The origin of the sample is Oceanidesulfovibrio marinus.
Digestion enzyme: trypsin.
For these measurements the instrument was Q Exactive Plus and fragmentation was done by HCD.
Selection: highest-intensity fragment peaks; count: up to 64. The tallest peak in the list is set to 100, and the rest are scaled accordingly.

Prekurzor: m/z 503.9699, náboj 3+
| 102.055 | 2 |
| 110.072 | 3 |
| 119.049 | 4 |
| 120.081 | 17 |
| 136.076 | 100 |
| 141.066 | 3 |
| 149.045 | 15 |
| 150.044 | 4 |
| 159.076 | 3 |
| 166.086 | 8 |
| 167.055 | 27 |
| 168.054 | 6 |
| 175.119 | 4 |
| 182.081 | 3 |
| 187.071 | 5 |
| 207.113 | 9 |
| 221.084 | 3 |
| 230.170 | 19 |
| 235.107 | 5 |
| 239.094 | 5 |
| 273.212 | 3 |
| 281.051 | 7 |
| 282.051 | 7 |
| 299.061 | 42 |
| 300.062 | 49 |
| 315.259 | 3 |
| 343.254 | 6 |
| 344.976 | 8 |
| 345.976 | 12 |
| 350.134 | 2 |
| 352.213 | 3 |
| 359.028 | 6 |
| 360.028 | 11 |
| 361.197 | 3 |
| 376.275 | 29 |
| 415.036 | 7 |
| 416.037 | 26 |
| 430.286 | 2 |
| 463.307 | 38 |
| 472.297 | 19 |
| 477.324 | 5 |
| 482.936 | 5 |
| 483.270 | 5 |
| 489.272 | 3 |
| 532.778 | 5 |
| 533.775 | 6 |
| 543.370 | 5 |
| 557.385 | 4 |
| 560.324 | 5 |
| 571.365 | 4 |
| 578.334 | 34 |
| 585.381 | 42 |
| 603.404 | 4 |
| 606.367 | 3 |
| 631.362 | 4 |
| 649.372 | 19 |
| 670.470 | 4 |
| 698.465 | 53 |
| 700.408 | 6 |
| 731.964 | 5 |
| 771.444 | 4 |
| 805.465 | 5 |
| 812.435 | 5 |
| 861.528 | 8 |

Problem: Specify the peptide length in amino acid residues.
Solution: Residues: 9.

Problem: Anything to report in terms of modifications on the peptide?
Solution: Yes. Modification list: a TMT 6/10/11-plex tag on the N-terminus and a TMT 6/10/11-plex tag on K9.

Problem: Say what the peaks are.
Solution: immonium Y (136.076) | b4 (698.465) | b3 (585.381) | y2 (463.307) | y3 (578.334) | y1 (376.275) | b2 (472.297) | cleaved tag (230.170) | y4 (649.372) | int. YA-CO (207.113) | b5 (861.528) | b1 (343.254) | y3-H2O (560.324) | y5 (812.435) | int. YA (235.107) | int. AD (187.071) | a3 (557.385) | y4-H2O (631.362) | a4 (670.470) | a1 (315.259) | int. AD-CO (159.076) | int. YAD (350.134) | immonium E (102.055)

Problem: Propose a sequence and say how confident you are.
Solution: (tmt)-IELLYADSK(tmt) (very high)